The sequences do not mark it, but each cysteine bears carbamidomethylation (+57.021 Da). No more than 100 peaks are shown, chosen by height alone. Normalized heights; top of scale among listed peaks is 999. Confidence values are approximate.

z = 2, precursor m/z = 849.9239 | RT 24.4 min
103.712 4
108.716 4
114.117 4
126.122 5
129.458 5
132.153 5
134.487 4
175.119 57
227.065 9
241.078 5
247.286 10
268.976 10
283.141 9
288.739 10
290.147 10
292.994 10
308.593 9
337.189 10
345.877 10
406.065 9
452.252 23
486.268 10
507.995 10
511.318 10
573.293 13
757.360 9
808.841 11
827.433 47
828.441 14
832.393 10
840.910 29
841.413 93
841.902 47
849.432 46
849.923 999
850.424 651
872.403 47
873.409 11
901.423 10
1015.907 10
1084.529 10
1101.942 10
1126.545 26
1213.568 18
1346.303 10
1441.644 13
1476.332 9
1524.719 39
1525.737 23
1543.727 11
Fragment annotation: y1 +R 175.119, y2 +D 290.147, y4 +PV 486.268, y7 +INN 827.433, y10 +PSD 1126.545, b5 573.293, b8 +PSD 872.403, b11 +INN 1213.568, b14 +PVD 1524.719, prec-H2O 2+ 840.910, prec-NH3 2+ 841.413, prec 2+ 849.923, y7 M+1 828.441, prec 2+ M+1 850.424, b8 M+1 873.409
Best candidate: RTESVPSDINNPVDR - fairly high, 90%
Modified residues: none
Calculated mass: 1697.8333 Da
Mass error: -0.0 ppm
Share of listed intensity explained: 84%
Precursor neutral mass: 1697.833 Da

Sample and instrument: Sample conditions: run type: standard. MS/MS fragmentation: HCD. Material: synthetic peptides.